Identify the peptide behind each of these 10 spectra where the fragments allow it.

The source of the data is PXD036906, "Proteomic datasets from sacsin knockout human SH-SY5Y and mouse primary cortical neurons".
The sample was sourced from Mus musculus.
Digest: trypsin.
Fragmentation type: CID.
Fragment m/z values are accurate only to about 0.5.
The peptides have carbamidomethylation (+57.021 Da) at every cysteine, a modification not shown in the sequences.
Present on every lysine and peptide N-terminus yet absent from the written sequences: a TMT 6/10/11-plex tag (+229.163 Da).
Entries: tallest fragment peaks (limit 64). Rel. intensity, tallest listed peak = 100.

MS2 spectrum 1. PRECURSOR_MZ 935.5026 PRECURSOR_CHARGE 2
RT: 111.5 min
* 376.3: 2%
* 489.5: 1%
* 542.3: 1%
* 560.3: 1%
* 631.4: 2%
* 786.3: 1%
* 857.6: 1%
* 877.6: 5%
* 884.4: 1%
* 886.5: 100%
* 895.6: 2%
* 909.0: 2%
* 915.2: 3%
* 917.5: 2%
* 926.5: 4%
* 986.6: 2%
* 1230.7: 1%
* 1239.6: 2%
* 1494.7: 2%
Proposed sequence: GSVS[+79.9663]EDELIAAIK
Reliability: 0.55
Alternative assignments: GS[+79.9663]VSEDELIAAIK, probability 0.40
Taxon: Mus musculus; Precursor neutral mass: 1868.991 Da
Peak assignments (best match): y1 376.3, b4-98 542.3, y3 560.3, y4 631.4, b6-98 786.3, b6 884.4, prec-98^2 886.5, b7-98 915.2, prec-18^2 926.5, y7 986.6, b9 1239.6, b12 1494.7

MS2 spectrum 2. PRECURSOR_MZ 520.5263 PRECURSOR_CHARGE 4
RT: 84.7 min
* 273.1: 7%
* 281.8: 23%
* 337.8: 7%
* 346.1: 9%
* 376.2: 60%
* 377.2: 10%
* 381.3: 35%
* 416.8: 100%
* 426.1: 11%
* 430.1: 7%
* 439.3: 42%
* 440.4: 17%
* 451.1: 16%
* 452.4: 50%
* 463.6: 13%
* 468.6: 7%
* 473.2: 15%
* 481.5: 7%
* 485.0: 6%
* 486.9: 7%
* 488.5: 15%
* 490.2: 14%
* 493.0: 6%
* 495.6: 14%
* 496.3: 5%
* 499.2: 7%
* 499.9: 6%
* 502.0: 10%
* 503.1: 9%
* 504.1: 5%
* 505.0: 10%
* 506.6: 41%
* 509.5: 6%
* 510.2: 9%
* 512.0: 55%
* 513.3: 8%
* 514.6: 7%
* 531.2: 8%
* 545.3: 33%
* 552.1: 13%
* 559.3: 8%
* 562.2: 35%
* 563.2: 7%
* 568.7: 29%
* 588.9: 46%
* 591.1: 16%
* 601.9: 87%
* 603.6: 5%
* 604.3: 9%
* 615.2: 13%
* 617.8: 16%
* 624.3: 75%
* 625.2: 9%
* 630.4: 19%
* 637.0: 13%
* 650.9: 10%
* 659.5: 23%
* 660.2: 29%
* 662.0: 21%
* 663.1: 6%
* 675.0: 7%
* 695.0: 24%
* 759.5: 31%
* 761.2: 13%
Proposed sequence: MATEVAADALGEEWK
Reliability: 0.99
Bond coverage: 11 of 14; Taxon: Mus musculus; Precursor neutral mass: 2078.076 Da; Stretches of unproven order: M1-E4
Peak assignments: y2^2 281.8, y1 376.2, y1+i 377.2, y5^2 439.3, b7^2 452.4, y7^2 531.2, b9^2 545.3, y2 562.2, y2+i 563.2, y8^2 588.9, b10^2 601.9, y9^2 624.3, b11^2 630.4, b4 662.0, b4+i 663.1, b12^2 695.0, b13^2 759.5, b5 761.2

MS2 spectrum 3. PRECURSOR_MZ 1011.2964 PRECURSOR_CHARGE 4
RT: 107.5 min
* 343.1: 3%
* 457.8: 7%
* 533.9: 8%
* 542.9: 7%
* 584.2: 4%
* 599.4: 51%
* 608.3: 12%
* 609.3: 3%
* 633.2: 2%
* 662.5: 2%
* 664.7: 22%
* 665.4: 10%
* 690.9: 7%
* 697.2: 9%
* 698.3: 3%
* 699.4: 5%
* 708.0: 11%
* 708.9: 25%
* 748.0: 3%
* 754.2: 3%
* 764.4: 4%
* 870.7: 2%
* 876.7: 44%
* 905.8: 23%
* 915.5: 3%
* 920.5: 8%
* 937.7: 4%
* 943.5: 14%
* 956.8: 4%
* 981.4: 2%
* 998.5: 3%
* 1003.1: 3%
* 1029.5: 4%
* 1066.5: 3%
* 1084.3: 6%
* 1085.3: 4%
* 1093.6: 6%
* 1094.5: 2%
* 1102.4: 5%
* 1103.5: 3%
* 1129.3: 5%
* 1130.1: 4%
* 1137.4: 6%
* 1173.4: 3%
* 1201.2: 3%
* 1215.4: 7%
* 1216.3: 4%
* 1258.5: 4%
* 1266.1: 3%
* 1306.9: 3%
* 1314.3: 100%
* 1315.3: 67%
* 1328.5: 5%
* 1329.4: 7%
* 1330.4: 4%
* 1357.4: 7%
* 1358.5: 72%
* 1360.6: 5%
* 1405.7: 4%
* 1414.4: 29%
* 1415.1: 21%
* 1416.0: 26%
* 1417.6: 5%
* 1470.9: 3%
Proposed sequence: LPSGIGCSTILSPEGSAQFAAQIFGLNNHLVWAK
Reliability: 0.99
Bond coverage: 14 of 33; Taxon: Mus musculus; Precursor neutral mass: 4041.156 Da; Stretches of unproven order: P2-G4, C7-T9, P13-Q18, Q22-I23, G25-V31, W32-K34
Peak assignments: b1 343.1, b4 584.2, b10^2 608.3, y3 633.2, b11^2 664.7, y10^2 690.9, b5 697.2, b5+i 698.3, b6 754.2, y11^2 764.4, y22^3 876.7, y24^3 943.5, y16^2 1029.5, b19^2 1066.5, b9 1102.4, b9+i 1103.5, b21^2 1137.4, b10 1215.4, b10+i 1216.3, y22^2 1314.3, b11 1328.5, y24^2 1414.4, y25^2 1470.9

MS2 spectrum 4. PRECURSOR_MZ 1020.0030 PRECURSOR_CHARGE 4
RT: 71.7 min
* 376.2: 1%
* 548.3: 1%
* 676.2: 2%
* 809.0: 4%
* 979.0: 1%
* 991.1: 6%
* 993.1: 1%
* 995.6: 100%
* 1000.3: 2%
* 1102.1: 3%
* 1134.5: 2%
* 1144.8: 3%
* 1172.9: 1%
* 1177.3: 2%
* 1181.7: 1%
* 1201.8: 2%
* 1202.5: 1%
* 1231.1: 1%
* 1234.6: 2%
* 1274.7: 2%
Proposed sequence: ESDDKPEIEDVGS[+79.9663]DEEEEEKKDGDK
Reliability: 0.90
Bond coverage: 4 of 24; Taxon: Mus musculus; Precursor neutral mass: 4075.983 Da; Stretches of unproven order: E1-D4, K5-D10, V11-D22, G23-D24
Peak assignments: y1 376.2, y3 548.3, b4 676.2, b10^2 809.0, prec-98^4 995.6, y21-98^3 1102.1, y21^3 1134.5, b22^3 1177.3

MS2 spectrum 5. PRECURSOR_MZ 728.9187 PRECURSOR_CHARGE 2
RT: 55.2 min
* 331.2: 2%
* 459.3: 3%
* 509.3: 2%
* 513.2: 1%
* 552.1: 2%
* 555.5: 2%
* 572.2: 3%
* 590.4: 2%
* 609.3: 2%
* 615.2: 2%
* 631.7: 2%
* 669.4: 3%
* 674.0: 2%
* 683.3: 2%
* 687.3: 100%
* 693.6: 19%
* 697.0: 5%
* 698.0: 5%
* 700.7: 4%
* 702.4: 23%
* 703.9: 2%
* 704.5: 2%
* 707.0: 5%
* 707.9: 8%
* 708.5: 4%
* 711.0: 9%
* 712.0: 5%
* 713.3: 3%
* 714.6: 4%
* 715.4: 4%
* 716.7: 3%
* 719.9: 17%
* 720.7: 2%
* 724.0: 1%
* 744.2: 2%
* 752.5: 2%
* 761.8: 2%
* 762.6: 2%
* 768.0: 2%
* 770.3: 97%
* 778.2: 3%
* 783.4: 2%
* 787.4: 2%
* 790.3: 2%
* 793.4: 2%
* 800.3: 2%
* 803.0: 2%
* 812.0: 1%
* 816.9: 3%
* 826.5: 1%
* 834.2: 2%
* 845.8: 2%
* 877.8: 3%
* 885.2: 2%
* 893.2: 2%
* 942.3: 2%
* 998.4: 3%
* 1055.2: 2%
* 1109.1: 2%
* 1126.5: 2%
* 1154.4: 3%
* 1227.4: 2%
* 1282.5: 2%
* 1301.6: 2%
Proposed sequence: TQIDPSALVQR
Reliability: 0.99
Bond coverage: 6 of 10; Taxon: Mus musculus; Precursor neutral mass: 1455.823 Da; Stretches of unproven order: T1-Q2, P5-A7, L8-V9
Peak assignments: b2 459.3, b3 572.2, b4-18 669.4, b4 687.3, prec-18^2 719.9, y7 770.3, b7 942.3, y9 998.4, b9 1154.4, b10 1282.5

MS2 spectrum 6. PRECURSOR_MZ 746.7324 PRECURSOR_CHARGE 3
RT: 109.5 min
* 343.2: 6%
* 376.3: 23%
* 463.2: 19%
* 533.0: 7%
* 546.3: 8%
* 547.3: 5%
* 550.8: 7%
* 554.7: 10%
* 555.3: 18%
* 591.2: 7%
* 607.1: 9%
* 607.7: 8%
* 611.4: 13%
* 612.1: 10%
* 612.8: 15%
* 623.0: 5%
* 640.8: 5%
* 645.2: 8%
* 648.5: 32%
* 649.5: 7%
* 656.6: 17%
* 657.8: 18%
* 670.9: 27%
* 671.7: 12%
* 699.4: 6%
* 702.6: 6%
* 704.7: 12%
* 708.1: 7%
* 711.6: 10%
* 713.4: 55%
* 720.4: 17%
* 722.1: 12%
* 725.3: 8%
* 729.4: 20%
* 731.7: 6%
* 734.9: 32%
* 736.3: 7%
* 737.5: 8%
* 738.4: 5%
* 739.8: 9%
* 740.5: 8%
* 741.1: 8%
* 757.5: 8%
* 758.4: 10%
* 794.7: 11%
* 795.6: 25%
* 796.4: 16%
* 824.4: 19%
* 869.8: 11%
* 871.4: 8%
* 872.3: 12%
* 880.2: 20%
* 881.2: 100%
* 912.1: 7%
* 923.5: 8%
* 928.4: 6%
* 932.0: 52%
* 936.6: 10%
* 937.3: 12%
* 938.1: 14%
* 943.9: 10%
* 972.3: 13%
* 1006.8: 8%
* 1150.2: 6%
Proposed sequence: ELNQWEALTEFGQSK
Reliability: 0.90
Bond coverage: 7 of 14; Taxon: Mus musculus; Precursor neutral mass: 2237.175 Da; Stretches of unproven order: E1-A7, L8-T9
Peak assignments: y1 376.3, y2 463.2, b7^2 550.8, y4 648.5, y4+i 649.5, b9^2 657.8, b10-18^2 713.4, y5 795.6, y5+i 796.4, b12^2 824.4, b14^2 932.0

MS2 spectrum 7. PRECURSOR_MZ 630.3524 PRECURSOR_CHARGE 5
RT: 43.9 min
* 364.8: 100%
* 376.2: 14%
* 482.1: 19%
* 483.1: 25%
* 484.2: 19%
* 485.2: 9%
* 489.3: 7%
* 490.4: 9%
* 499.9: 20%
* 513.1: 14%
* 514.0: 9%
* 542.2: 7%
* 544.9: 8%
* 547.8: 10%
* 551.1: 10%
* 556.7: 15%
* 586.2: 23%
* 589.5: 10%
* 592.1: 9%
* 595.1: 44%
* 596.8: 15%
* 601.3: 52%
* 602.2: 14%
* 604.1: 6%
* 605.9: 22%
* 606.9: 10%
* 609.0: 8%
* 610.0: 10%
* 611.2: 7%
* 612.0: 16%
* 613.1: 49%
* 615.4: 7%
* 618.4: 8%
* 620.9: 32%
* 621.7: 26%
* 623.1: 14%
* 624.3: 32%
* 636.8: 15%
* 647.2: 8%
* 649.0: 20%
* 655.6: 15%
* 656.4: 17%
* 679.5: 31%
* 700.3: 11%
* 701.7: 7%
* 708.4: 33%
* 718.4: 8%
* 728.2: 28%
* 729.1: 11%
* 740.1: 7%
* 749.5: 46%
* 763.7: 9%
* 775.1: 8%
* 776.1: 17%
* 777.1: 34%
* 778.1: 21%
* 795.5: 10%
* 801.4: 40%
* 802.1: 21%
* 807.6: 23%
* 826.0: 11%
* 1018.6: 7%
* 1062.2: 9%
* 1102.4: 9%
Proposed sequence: KTGSPGGPGVGGSPGGGAAGASPSLPPSAK
Reliability: 0.90
Bond coverage: 8 of 29; Taxon: Mus musculus; Precursor neutral mass: 3146.726 Da; Stretches of unproven order: K1-V10, G11-S13, P14-A18, G20-A21, P23-L25, P26-A29
Peak assignments: y5^2 364.8, y1 376.2, y11^2 620.9, b10^2 649.0, y12^2 656.4, y15-18^2 740.1, y17^2 826.0, b21^2 1018.6, b22^2 1062.2

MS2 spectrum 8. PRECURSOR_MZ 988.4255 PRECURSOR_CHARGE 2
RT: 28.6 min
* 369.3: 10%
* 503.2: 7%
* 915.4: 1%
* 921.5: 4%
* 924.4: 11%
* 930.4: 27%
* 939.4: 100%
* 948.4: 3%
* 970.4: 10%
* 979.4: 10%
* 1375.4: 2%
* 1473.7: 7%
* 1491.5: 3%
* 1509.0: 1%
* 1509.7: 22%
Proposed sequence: ASDSGPSSSSSSSSS[+79.9663]PPR
Reliability: 0.25
Alternative assignments: something unlisted, probability 0.75
Precursor neutral mass: 1974.836 Da
Peak assignments: y3 369.3, b3 503.2, prec-98^2 939.4, prec-18^2 979.4, y15-98 1375.4, y15 1473.7, b15-98 1509.7

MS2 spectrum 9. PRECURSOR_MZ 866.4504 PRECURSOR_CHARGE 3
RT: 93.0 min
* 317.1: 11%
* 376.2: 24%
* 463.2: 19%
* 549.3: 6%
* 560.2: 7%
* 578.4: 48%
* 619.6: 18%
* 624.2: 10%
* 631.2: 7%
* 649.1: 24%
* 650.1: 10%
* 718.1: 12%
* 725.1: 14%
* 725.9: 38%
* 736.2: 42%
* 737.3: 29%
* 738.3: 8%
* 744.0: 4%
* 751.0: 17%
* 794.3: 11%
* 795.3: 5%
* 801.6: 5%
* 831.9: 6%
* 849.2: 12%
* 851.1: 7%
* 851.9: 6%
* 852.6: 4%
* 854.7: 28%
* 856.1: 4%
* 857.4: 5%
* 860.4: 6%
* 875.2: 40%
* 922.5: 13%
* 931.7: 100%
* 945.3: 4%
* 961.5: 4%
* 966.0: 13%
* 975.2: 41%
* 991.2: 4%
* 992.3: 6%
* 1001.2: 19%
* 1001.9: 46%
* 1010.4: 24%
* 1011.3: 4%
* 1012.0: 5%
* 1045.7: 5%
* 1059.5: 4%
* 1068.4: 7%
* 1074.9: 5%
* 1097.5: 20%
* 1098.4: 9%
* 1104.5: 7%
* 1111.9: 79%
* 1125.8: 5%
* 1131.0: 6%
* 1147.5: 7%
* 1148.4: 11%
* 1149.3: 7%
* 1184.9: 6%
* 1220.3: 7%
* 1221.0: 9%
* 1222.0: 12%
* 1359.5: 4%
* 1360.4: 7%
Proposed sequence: SPPLLGSESPYEDFLSADSK
Reliability: 0.99
Bond coverage: 10 of 19; Taxon: Mus musculus; Precursor neutral mass: 2596.329 Da; Stretches of unproven order: P2-L4, L5-S9, P10-E12, D13-F14
Peak assignments: b1 317.1, y1 376.2, y2 463.2, y3-18 560.2, y3 578.4, b4 624.2, y4-18 631.2, y4 649.1, y4+i 650.1, y5 736.2, b12^2 744.0, y11^2 751.0, b6 or y12^2 794.3, y6 849.2, prec-18^3 860.4, b14^2 875.2, b15-18^2 or y15-17^2 922.5, b15^2 931.7, b16-18^2 966.0, b16^2 975.2, b8-18 992.3, b8 or b17^2 1010.4, b9 1097.5, b9+i 1098.4, b19^2 1111.9

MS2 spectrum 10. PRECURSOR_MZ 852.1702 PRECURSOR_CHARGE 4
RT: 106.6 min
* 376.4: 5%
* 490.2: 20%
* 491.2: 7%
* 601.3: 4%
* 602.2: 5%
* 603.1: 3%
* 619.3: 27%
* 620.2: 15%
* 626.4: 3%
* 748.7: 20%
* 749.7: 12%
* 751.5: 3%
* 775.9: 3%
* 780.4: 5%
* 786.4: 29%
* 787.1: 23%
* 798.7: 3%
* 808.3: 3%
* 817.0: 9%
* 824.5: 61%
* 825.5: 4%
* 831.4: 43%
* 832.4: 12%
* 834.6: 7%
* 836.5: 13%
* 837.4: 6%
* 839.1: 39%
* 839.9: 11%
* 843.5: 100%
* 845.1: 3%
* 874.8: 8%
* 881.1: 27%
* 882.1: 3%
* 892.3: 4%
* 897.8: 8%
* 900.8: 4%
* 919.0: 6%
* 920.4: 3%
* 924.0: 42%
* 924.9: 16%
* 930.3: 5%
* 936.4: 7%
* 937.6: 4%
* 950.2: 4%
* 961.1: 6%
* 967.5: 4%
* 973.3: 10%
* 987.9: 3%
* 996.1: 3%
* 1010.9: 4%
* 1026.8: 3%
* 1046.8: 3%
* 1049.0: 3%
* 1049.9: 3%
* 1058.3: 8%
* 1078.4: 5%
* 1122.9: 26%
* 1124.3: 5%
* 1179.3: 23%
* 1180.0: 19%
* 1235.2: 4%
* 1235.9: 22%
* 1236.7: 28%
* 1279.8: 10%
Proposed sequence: DLEEFGENEEEIVHSQELLSTEENK
Reliability: 0.99
Bond coverage: 7 of 24; Taxon: Mus musculus; Precursor neutral mass: 3404.652 Da; Stretches of unproven order: D1-G6, N8-E17, S20-E22
Peak assignments: y1 376.4, y2 490.2, y2+i 491.2, y3-18 601.3, y3 619.3, y17^3 or y4 748.7, y18^3 786.4, y5-18 831.4, b6 920.4, y6 936.4, y6+i 937.6, b17^2 1122.9, y18^2 or b18^2 1179.3, b19^2 1235.9